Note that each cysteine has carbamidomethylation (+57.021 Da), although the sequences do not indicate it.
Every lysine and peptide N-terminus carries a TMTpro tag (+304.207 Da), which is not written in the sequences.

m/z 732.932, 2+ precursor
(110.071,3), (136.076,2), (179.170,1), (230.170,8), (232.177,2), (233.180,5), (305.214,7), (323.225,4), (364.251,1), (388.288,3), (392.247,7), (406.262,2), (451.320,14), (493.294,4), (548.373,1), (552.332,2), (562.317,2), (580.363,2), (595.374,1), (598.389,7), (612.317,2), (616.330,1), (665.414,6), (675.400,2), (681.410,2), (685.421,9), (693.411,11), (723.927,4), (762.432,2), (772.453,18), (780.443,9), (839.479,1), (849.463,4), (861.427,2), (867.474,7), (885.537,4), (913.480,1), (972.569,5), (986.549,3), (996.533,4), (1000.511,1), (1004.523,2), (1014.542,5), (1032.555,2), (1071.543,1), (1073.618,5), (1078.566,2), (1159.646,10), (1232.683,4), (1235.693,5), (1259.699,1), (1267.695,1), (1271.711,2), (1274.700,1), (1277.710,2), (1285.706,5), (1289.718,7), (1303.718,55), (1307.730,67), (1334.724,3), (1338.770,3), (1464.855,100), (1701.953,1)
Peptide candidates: {"STSISSFK": 0.99}
Mods: only the fixed ones
Elemental formula: C53[13C]14H111N11[15N]4O20
Theoretical neutral mass: 1463.8481 Da
Matched intensity: 53%
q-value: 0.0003
Observed mass: 1463.849 Da
Marked peaks: {"intact tag": 305.214, "a1": 364.251, "b1": 392.247, "y1": 451.320, "b2": 493.294, "a3": 552.332, "b3-H2O": 562.317, "y2": 598.389, "a4": 665.414, "b4-H2O": 675.400, "y3": 685.421, "b4": 693.411, "precursor-H2O²⁺": 723.927, "b5-H2O": 762.432, "y4": 772.453, "b5": 780.443, "a6": 839.479, "b6-H2O": 849.463, "b6": 867.474, "y5": 885.537, "y6": 972.569, "a7": 986.549, "b7-H2O": 996.533, "b7": 1014.542, "y7": 1073.618, "precursor": 1464.855}

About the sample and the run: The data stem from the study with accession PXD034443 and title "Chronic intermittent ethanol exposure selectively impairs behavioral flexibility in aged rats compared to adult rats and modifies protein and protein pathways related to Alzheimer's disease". Sample origin: Rattus norvegicus. Experimental condition: material: hippocampus; time: aged (70 weeks old at start); tmt mix: ethanol gavage and water gavage rats; fraction: 12. The proteins underwent trypsin digestion. Instrument = Q Exactive HF.